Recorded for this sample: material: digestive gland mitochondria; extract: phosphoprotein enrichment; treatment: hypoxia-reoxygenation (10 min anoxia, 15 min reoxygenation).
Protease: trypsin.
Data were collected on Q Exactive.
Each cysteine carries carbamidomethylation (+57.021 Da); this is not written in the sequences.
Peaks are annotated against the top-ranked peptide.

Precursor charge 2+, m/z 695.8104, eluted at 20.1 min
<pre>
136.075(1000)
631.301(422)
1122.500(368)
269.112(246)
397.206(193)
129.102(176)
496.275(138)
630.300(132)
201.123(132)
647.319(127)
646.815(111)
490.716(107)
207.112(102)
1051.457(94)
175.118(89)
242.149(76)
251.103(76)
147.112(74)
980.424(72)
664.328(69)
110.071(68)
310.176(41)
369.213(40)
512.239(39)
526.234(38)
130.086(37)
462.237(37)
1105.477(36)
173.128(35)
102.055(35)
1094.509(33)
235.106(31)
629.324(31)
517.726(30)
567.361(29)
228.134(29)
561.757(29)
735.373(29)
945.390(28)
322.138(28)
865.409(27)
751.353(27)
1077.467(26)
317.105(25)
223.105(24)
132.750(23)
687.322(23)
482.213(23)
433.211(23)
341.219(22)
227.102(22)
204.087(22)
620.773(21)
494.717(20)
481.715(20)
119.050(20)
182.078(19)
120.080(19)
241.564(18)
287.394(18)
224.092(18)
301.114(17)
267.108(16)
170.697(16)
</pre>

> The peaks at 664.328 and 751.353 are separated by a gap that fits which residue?
Peak-to-peak difference 87.025; matches serine (S), residue mass 87.032.

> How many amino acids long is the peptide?
Length: 12 residues.

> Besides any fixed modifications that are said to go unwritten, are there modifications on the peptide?
The answer is no.

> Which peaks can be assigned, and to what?
269.11 y2 +YS, 664.33 b5, 751.35 b6 +S, 865.41 b7 +N, 433.21 b7 2+, 980.42 b8 +D, 490.72 b8 2+, 1051.46 b9 +A, 526.23 b9 2+, 1122.50 b10 +A, 561.76 b10 2+, 251.10 y2-H2O, 322.14 y3-H2O, 481.72 b8-H2O 2+, 482.21 b8-NH3 2+, 517.73 b9-NH3 2+, 1105.48 b10-NH3, 1094.51 a10, 207.11 AY-CO internal, 235.11 AY internal, 301.11 NDA internal, 317.11 SND internal, 102.06 immonium E, 136.08 immonium Y

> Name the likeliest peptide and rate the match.
KKDYESNDAAYS
Confidence: 99%